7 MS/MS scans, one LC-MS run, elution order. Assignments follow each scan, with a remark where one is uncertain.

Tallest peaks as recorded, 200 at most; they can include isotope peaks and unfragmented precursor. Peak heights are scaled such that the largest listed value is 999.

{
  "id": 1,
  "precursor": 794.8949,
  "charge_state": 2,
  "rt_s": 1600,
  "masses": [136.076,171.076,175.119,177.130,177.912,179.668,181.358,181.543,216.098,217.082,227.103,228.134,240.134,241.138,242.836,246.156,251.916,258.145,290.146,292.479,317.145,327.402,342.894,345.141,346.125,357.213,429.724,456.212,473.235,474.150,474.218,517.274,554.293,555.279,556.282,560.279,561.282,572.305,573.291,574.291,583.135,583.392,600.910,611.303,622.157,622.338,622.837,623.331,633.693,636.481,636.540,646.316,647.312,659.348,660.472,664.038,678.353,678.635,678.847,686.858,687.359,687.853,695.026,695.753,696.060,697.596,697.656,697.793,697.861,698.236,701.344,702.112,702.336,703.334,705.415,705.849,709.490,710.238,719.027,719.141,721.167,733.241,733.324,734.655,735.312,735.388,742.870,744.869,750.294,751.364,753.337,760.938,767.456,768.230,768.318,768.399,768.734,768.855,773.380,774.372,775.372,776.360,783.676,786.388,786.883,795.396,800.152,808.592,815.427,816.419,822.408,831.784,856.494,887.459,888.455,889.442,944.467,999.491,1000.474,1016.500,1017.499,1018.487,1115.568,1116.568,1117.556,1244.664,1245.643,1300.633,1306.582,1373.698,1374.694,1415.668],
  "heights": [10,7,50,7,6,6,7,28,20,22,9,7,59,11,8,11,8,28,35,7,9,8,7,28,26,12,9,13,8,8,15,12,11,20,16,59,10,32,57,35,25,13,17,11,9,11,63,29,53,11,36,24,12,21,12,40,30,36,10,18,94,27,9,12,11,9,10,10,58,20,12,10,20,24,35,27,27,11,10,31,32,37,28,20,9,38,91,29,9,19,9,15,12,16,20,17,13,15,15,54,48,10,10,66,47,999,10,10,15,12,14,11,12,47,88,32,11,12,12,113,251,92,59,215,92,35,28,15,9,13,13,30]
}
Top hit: TN(deam)EKVELQELNDR 0.85
Bonds covered: 10 of 12
Interpreted peaks:
175.119 → y1
217.082 → b2
290.146 → y2
346.125 → b3
357.213 → int. EKV
456.212 → b4-18
474.218 → b4
517.274 → y4
555.279 → b5-18
573.291 → b5
574.291 → b5 13C
622.338 → y10(2+)
646.316 → y5
678.353 → y11-17(2+)
686.858 → y11(2+)
702.336 → b6
774.372 → y6
775.372 → y6 13C
786.388 → precursor-17(2+)
786.883 → precursor-17(2+) 13C
887.459 → y7
1016.500 → y8
1115.568 → y9

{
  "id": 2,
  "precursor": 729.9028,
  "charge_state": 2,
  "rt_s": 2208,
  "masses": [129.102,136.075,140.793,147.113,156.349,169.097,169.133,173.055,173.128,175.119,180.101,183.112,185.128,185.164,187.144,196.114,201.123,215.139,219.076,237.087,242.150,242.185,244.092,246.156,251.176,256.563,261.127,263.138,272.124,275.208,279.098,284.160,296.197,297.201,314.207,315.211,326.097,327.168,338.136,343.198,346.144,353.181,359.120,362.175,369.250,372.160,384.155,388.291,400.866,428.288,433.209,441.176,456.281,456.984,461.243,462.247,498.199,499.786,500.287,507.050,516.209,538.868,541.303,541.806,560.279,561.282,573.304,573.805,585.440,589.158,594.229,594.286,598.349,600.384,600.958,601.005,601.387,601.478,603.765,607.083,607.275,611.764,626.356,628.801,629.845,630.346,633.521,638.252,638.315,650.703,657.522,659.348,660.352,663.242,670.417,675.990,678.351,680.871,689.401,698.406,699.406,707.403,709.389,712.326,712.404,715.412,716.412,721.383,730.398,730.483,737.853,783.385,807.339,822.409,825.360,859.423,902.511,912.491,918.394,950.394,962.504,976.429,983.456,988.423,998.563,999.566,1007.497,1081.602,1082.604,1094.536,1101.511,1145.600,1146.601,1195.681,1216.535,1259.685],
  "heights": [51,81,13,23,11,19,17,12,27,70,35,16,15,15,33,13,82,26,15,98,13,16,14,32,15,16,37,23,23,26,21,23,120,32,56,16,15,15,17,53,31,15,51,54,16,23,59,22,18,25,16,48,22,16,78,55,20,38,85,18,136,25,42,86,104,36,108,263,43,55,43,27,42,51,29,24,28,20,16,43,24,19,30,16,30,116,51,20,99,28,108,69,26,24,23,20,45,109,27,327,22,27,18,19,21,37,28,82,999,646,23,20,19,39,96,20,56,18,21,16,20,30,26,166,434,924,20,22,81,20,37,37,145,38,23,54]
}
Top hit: VTIM(ox)PK(cm)DIQLAR 0.75
Interpreted peaks:
173.128 → a2
175.119 → y1
183.112 → b2-18
201.123 → b2
246.156 → y2
296.197 → b3-18
297.201 → b3-18 13C
314.207 → b3
315.211 → b3 13C
362.175 → int. TIM(ox)
461.243 → b4
499.786 → y8(2+)
541.303 → y9-64(2+)
573.304 → y9(2+)
600.384 → y5
601.387 → y5 13C
629.845 → y10(2+)
715.412 → y6
716.412 → y6 13C
859.423 → b7
998.563 → y8
1081.602 → y9-64
1145.600 → y9

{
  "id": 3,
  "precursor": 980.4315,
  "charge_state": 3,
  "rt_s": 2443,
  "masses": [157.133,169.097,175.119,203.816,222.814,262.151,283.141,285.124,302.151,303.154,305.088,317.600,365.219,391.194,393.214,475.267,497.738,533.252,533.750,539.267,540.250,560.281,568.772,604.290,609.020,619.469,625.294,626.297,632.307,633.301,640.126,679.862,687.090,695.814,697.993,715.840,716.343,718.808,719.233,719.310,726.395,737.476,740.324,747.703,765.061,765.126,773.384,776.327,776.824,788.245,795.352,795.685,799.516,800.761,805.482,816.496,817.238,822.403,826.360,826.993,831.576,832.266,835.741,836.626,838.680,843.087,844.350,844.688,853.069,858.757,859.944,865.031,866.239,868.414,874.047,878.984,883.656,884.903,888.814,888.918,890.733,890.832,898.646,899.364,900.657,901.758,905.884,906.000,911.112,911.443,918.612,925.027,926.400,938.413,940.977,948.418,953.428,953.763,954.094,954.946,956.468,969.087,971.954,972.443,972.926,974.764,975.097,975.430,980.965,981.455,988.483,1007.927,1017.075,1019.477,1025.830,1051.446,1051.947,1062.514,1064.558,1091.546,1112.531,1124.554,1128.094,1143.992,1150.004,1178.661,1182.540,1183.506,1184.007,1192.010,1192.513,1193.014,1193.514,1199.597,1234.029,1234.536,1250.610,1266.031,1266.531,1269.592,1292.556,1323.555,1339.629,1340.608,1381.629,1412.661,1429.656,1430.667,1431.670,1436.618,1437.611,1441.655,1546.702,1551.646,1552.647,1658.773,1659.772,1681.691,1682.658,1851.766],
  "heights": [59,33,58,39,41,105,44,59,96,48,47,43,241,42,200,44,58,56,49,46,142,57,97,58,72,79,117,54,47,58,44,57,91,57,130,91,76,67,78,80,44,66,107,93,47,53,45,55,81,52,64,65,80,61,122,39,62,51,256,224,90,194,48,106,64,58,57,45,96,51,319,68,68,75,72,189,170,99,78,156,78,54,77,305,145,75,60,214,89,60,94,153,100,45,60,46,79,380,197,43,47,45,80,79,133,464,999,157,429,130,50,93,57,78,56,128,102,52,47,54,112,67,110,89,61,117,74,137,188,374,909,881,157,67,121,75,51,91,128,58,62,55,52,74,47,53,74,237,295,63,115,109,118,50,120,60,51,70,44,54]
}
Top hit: QPAIM(ox)PGQSYGLEDGSC(pam)SYKDFSESR 0.40
Interpreted peaks:
175.119 → y1
262.151 → y2
391.194 → y3
393.214 → b4-17
539.267 → b5-18
540.250 → b5-17
625.294 → y5
626.297 → y5 13C
718.808 → y12(2+)
719.310 → y12(2+) 13C
740.324 → y6
776.327 → y13(2+)
776.824 → y13(2+) 13C
868.414 → y7
974.764 → precursor-17(3+)
975.097 → precursor-17(3+) 13C
975.430 → precursor-17(3+) 13C2
1183.506 → y21-17(2+)
1184.007 → y21-17(2+) 13C
1192.010 → y21(2+)
1192.513 → y21(2+) 13C
1193.014 → y21(2+) 13C2
1193.514 → y21(2+) 13C3
1292.556 → y10
1436.618 → y12
1551.646 → y13

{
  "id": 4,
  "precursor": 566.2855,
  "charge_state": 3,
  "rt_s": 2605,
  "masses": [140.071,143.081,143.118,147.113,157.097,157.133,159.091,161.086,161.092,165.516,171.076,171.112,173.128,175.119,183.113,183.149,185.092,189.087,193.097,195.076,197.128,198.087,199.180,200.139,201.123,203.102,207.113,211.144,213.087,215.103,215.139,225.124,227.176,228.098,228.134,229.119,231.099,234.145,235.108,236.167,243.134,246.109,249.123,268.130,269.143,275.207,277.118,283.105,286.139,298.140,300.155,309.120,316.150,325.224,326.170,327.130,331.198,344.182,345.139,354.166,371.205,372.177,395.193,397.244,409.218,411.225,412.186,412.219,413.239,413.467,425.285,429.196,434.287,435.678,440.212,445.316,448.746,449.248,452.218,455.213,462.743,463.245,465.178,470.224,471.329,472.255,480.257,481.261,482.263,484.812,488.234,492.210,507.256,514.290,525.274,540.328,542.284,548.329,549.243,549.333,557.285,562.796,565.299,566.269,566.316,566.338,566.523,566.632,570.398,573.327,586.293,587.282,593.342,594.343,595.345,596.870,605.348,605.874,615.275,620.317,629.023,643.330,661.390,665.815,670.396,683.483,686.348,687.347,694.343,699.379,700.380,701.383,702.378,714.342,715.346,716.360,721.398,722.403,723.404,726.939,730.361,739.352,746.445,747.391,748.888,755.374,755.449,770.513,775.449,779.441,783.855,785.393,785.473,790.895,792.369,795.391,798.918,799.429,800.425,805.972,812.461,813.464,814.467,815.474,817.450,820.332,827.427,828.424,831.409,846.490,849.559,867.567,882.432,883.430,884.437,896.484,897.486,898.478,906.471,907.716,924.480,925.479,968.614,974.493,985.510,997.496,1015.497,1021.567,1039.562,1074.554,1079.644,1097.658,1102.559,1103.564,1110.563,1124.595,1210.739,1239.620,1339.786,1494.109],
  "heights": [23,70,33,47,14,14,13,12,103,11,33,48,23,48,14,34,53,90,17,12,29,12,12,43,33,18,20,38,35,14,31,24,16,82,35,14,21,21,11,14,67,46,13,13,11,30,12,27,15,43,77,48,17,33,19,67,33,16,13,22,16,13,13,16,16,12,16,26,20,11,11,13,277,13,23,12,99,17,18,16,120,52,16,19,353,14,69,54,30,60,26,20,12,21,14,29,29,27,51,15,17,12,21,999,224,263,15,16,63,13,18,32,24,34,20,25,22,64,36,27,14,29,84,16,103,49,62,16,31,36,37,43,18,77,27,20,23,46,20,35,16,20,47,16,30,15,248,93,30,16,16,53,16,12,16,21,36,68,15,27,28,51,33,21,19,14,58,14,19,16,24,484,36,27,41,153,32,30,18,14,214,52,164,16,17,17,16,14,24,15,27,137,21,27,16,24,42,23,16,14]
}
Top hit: ETNLDSLPLVDT(fo)HSK 0.20; alternatively ETNLDS(fo)LPLVDTHSK 0.10
Interpreted peaks (top candidate):
147.113 → y1
203.102 → a2
213.087 → b2-18
231.099 → b2
234.145 → y2
327.130 → b3-18
345.139 → b3
371.205 → y3
440.212 → b4-18
462.743 → y8(2+)
463.245 → y8(2+) 13C
562.796 → y10(2+)
615.275 → y5
620.317 → y11(2+)
714.342 → y6
715.346 → y6 13C
827.427 → y7
828.424 → y7 13C
906.471 → y8-18
924.480 → y8
925.479 → y8 13C
1124.595 → y10
1239.620 → y11

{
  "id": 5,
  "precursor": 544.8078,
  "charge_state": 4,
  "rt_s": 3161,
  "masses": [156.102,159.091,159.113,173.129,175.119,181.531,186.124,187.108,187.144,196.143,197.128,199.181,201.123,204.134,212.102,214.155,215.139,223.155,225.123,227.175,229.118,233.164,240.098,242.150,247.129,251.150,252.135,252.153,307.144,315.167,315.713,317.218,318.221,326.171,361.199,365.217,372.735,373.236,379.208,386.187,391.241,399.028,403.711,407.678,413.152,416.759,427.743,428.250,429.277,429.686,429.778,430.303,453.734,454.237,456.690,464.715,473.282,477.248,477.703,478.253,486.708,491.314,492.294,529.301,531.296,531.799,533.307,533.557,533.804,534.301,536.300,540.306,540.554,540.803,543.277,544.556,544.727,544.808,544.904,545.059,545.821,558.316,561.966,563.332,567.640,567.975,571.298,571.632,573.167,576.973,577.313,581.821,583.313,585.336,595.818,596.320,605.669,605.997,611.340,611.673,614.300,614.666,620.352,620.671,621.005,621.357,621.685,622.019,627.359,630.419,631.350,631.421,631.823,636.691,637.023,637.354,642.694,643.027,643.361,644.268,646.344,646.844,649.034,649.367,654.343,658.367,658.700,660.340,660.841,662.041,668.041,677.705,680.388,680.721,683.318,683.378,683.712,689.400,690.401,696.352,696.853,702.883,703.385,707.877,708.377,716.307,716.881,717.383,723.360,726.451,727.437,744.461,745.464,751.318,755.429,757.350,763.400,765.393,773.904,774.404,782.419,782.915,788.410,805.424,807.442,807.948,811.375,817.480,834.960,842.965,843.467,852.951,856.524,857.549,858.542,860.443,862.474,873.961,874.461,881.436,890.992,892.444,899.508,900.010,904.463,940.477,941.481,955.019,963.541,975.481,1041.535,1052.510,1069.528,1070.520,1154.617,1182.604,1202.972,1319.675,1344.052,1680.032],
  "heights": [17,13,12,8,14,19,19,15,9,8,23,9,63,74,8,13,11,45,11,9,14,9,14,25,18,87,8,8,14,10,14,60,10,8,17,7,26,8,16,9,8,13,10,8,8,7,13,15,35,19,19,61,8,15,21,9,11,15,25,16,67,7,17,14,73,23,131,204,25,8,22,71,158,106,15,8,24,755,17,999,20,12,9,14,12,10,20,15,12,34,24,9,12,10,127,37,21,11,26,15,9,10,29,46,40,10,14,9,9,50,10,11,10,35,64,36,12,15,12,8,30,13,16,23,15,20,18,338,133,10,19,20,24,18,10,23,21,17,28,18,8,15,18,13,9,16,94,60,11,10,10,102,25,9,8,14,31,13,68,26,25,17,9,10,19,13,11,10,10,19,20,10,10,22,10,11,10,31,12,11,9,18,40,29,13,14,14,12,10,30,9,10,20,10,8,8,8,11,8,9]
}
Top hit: HLQLAIRNDEELNK(lac)LLGK 0.75
Interpreted peaks:
159.113 → y3(2+)
186.124 → y2-18
187.108 → y2-17
199.181 → int. LL-28
204.134 → y2
214.155 → int. LQ-28
223.155 → a2
227.175 → int. LL
242.150 → int. LQ
251.150 → b2
252.153 → b2 13C
315.167 → int. NK(lac)
315.713 → y5(2+)
317.218 → y3
318.221 → y3 13C
361.199 → b3-18
372.735 → y6(2+)
373.236 → y6(2+) 13C
379.208 → b3
416.759 → b7(2+)
428.250 → int. LNK(lac)
429.277 → y7(2+)
429.778 → y7(2+) 13C
430.303 → y4
478.253 → b12(3+)
492.294 → b4
531.296 → b9(2+)
531.799 → b9(2+) 13C
540.306 → precursor-18(4+)
540.554 → precursor-17(4+)
540.803 → precursor-17(4+) 13C
544.808 → precursor(4+)
545.059 → precursor(4+) 13C
558.316 → y9(2+)
563.332 → b5
595.818 → b10(2+)
596.320 → b10(2+) 13C
620.671 → b15(3+)
621.005 → b15(3+) 13C
630.419 → y5
631.421 → y5 13C
642.694 → y16(3+)
643.027 → y16(3+) 13C
643.361 → y16(3+) 13C2
658.367 → b16(3+)
658.700 → b16(3+) 13C
660.340 → b11(2+)
660.841 → b11(2+) 13C
680.388 → y17(3+)
680.721 → y17(3+) 13C
707.877 → b12-18(2+)
708.377 → b12-18(2+) 13C
716.881 → b12(2+)
717.383 → b12(2+) 13C
727.437 → y6-17
744.461 → y6
745.464 → y6 13C
765.393 → b13-17(2+)
773.904 → b13(2+)
774.404 → b13(2+) 13C
807.442 → y13(2+)
807.948 → y13(2+) 13C
842.965 → y14(2+)
843.467 → y14(2+) 13C
857.549 → y7
873.961 → b14(2+)
874.461 → b14(2+) 13C
890.992 → y15-17(2+)
899.508 → y15(2+)
900.010 → y15(2+) 13C
955.019 → y16-17(2+)
963.541 → y16(2+)
1319.675 → b11

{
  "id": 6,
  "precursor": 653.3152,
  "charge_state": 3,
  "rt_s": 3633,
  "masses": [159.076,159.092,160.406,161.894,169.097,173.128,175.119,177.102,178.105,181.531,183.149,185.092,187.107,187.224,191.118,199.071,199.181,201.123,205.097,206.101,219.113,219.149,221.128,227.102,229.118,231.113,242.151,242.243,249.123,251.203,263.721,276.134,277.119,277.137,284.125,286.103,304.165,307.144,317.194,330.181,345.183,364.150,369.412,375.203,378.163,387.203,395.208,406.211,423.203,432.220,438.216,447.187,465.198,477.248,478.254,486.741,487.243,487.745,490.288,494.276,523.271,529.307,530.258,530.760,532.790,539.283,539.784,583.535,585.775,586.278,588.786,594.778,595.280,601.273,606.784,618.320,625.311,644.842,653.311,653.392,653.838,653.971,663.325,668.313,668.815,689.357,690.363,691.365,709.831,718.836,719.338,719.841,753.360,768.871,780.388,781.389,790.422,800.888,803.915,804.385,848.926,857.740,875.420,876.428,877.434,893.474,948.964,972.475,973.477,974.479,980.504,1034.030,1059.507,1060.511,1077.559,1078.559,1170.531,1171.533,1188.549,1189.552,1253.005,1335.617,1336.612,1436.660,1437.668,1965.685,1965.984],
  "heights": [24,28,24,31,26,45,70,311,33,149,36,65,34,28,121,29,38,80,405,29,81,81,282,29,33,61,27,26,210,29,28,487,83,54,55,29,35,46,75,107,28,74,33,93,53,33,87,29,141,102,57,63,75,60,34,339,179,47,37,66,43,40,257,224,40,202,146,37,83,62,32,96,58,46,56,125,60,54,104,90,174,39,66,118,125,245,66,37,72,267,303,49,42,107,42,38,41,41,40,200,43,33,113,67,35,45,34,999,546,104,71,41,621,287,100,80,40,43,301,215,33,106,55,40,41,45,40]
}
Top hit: GFAFVTFESPADAK(cm)DAAR 0.75
Interpreted peaks:
169.097 → int. PA
173.128 → int. VT-28
175.119 → y1
177.102 → a2
178.105 → a2 13C
185.092 → int. SP
191.118 → int. FA-28
201.123 → int. VT
205.097 → b2
206.101 → b2 13C
219.113 → int. FA
221.128 → int. TF-28
231.113 → int. TF-18
249.123 → int. TF
276.134 → b3
277.119 → int. FE
277.137 → b3 13C
284.125 → int. PAD
317.194 → y3
345.183 → y6(2+)
364.150 → int. FES
378.163 → int. TFE
395.208 → a4
423.203 → b4
432.220 → y4
438.216 → y8(2+)
465.198 → int. TFES
486.741 → y9(2+)
487.243 → y9(2+) 13C
487.745 → y9(2+) 13C2
530.258 → y10(2+)
530.760 → y10(2+) 13C
585.775 → y11-18(2+)
586.278 → y11-18(2+) 13C
594.778 → y11(2+)
595.280 → y11(2+) 13C
618.320 → y5
653.311 → precursor(3+)
668.313 → y12(2+)
668.815 → y12(2+) 13C
689.357 → y6
690.363 → y6 13C
691.365 → y6 13C2
709.831 → y13-18(2+)
718.836 → y13(2+)
719.338 → y13(2+) 13C
719.841 → y13(2+) 13C2
804.385 → y7
875.420 → y8
876.428 → y8 13C
877.434 → y8 13C2
972.475 → y9
973.477 → y9 13C
974.479 → y9 13C2
1059.507 → y10
1060.511 → y10 13C
1170.531 → y11-18
1171.533 → y11-17
1188.549 → y11
1189.552 → y11 13C
1335.617 → y12
1336.612 → y12 13C
1436.660 → y13
1437.668 → y13 13C

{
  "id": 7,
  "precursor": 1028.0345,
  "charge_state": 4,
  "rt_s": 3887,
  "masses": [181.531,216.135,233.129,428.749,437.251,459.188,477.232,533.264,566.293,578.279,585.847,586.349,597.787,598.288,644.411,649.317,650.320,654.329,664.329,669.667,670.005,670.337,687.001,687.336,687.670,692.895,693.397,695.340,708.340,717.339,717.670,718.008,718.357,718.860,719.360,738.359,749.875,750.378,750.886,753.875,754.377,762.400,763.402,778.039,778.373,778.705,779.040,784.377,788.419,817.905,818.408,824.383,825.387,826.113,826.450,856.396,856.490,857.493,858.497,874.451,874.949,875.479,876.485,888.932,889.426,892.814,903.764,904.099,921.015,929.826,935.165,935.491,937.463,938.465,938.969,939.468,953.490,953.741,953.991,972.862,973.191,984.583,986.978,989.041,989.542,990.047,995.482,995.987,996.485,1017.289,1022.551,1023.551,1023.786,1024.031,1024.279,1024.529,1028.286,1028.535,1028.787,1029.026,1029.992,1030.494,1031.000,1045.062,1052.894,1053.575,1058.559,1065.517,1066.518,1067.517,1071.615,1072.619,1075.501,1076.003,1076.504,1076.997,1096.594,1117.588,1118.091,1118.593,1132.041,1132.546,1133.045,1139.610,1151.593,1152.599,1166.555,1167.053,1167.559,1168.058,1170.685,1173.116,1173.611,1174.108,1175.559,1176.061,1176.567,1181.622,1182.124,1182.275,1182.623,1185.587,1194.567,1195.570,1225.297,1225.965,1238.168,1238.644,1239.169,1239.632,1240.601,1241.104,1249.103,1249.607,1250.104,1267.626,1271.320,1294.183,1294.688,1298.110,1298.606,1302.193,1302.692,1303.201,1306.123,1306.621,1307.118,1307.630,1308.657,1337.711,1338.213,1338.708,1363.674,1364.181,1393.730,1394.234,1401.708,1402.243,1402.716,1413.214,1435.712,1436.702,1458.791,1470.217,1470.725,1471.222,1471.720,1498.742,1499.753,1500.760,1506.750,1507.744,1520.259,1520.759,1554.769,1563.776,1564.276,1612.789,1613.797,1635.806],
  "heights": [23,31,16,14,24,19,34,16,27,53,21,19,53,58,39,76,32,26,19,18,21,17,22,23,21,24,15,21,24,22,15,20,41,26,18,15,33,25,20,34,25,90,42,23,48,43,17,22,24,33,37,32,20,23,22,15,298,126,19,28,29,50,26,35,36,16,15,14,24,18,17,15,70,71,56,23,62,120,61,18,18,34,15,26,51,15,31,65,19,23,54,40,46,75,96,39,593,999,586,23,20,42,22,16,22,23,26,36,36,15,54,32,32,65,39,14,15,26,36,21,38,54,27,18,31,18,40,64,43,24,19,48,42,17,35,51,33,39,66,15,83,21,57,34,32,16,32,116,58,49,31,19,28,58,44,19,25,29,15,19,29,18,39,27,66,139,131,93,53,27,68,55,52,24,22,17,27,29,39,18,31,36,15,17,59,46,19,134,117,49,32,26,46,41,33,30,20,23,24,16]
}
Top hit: K(cm)LHEEEIQELQAQIQEQHVQIDVDVSKPDLTAALR 0.70
Interpreted peaks:
428.749 → y8(2+)
437.251 → b3
533.264 → b8(2+)
566.293 → b4
585.847 → y11(2+)
586.349 → y11(2+) 13C
597.787 → b9(2+)
598.288 → b9(2+) 13C
644.411 → y6
654.329 → b10(2+)
692.895 → y13(2+)
693.397 → y13(2+) 13C
695.340 → b5
718.357 → b11(2+)
718.860 → b11(2+) 13C
719.360 → b11(2+) 13C2
753.875 → b12(2+)
754.377 → b12(2+) 13C
817.905 → b13(2+)
818.408 → b13(2+) 13C
824.383 → b6
825.387 → b6 13C
856.490 → y8
857.493 → y8 13C
858.497 → y8 13C2
874.451 → b14(2+)
874.949 → b14(2+) 13C
937.463 → b7
938.465 → b7 13C
939.468 → b7 13C2
984.583 → y9
989.041 → y18(2+)
989.542 → y18(2+) 13C
990.047 → y18(2+) 13C2
1023.786 → precursor-17(4+)
1024.031 → precursor-17(4+) 13C
1024.279 → precursor-17(4+) 13C2
1024.529 → precursor-17(4+) 13C3
1065.517 → b8
1066.518 → b8 13C
1067.517 → b8 13C2
1071.615 → y10
1072.619 → y10 13C
1117.588 → y20(2+)
1118.091 → y20(2+) 13C
1118.593 → y20(2+) 13C2
1170.685 → y11
1173.116 → y21-17(2+)
1173.611 → y21-17(2+) 13C
1174.108 → y21-17(2+) 13C2
1181.622 → y21(2+)
1182.124 → y21(2+) 13C
1182.623 → y21(2+) 13C2
1194.567 → b9
1195.570 → b9 13C
1238.168 → y22(2+)
1240.601 → b20-17(2+)
1241.104 → b20-17(2+) 13C
1302.193 → y23(2+)
1302.692 → y23(2+) 13C
1303.201 → y23(2+) 13C2
1337.711 → y24(2+)
1338.213 → y24(2+) 13C
1338.708 → y24(2+) 13C2
1435.712 → b11
1470.217 → b24(2+)
1470.725 → b24(2+) 13C
1471.222 → b24(2+) 13C2
1471.720 → b24(2+) 13C3
1506.750 → b12
1507.744 → b12 13C
1554.769 → b26-17(2+)

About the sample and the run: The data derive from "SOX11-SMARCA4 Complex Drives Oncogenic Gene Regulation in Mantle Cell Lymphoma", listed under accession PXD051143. Sample source (organism): Homo sapiens. The sample: strain: JVM2; material: nuclear protein extract; genotype: BioID2 only (control); treatment: doxycycline 0.1 ug/mL and biotin 50 uM; time: 24 h; extract: streptavidin pull-down of biotinylated proteins. enzyme=trypsin. The mass spectrometer used was Orbitrap Fusion Lumos, with HCD as the fragmentation method.